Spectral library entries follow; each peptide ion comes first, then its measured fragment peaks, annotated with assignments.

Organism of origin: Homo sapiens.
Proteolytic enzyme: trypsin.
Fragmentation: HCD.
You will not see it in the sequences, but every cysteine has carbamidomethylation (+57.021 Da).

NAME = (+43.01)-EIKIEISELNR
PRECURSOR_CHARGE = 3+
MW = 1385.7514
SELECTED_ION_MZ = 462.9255
Peak m/z | rel. int. | Ion
129.103 | 5 | 
136.076 | 4 | 
147.114 | 4 | 
175.120 | 15 | y1
189.088 | 7 | internal SE-28
197.129 | 4 | 
213.161 | 4 | 
215.140 | 6 | internal IE-28
217.083 | 9 | internal SE
225.124 | 4 | internal IE-18
243.135 | 4 | internal IE
272.136 | 8 | y2-17
289.163 | 15 | y2
328.686 | 4 | b5^2+
339.165 | 4 | 
349.702 | 8 | 
356.194 | 8 | 
359.030 | 24 | 
402.247 | 51 | y3
429.090 | 12 | 
454.973 | 5 | 
464.959 | 30 | 
465.954 | 4 | 
469.279 | 12 | 
488.260 | 6 | 
513.280 | 6 | y4-18
531.290 | 37 | y4
580.310 | 4 | 
581.296 | 8 | 
598.321 | 43 | b10-17^2+
600.317 | 11 | y5-18
601.338 | 5 | 
607.843 | 8 | 
618.323 | 100 | y5
639.337 | 6 | b5-17
656.364 | 28 | b5
698.395 | 5 | 
711.406 | 7 | 
731.407 | 19 | y6
860.448 | 5 | y7
Chance of being right: 99%